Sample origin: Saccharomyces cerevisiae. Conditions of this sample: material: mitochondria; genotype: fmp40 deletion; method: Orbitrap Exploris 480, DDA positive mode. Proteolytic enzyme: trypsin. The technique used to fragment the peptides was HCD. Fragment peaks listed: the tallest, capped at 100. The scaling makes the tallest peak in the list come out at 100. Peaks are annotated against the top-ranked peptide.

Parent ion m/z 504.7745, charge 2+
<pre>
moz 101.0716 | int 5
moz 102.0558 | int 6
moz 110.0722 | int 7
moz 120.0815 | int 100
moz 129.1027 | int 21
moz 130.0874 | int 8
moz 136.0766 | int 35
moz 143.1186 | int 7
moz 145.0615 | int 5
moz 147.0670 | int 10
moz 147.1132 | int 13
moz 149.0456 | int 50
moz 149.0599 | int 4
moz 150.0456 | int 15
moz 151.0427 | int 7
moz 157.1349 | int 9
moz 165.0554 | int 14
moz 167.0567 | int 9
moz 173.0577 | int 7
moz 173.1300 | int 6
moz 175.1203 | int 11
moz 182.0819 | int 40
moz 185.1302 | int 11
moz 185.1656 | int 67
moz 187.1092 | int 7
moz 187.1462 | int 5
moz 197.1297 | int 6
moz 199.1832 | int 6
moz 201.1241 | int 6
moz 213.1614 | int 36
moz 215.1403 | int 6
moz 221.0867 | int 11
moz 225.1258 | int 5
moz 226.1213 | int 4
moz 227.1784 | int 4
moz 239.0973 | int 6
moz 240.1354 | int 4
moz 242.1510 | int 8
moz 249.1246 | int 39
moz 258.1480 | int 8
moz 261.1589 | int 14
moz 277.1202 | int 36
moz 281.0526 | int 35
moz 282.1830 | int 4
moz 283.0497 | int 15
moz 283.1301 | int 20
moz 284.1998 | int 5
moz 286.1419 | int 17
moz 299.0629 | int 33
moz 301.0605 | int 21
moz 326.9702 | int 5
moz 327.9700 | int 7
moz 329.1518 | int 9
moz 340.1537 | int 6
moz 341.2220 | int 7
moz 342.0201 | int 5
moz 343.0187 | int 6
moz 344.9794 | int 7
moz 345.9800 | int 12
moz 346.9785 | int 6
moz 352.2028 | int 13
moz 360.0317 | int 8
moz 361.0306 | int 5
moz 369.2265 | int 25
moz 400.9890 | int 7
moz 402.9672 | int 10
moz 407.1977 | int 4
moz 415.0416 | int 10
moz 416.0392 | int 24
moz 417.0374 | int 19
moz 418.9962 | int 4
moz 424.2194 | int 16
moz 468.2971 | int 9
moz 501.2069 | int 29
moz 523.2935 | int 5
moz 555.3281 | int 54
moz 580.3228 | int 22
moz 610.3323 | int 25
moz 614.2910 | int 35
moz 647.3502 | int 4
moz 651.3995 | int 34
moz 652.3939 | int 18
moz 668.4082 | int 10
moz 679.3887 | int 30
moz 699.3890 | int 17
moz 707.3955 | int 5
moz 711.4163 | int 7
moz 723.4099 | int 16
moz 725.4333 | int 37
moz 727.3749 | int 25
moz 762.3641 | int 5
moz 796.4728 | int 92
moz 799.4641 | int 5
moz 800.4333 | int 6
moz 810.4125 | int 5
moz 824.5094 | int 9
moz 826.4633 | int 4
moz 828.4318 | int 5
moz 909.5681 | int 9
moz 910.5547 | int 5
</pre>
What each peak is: 147.1132: y1 | 261.1589: y2 | 424.2194: y3 | 523.2935: y4 | 610.3323: y5 | 723.4099: y6 | 173.0577: b2 | 286.1419: b3 | 129.1027: y1-18 | 130.0874: y1-17 | 407.1977: y3-17 | 145.0615: a2 | 258.1480: a3 | 136.0766: imm. Y
Peptide candidates:
  DGLISVYNK - 90%
Mods: none
Formula: C45H73N11O15
Error: +5.6 ppm
Bond coverage: 7 of 8
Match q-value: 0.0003
Source protein: Mitochondrial COX1 translation regulator PET309 (PET309, P32522)
Further peaks fit a co-eluting peptide: VLAGISVPPR, 2+, precursor 504.82. Ions: 175.1203: y1 | 213.1614: b2 | 284.1998: b3 | 341.2220: b4 | 369.2265: y3 | 468.2971: y4 | 555.3281: y5 | 725.4333: y7 | 796.4728: y8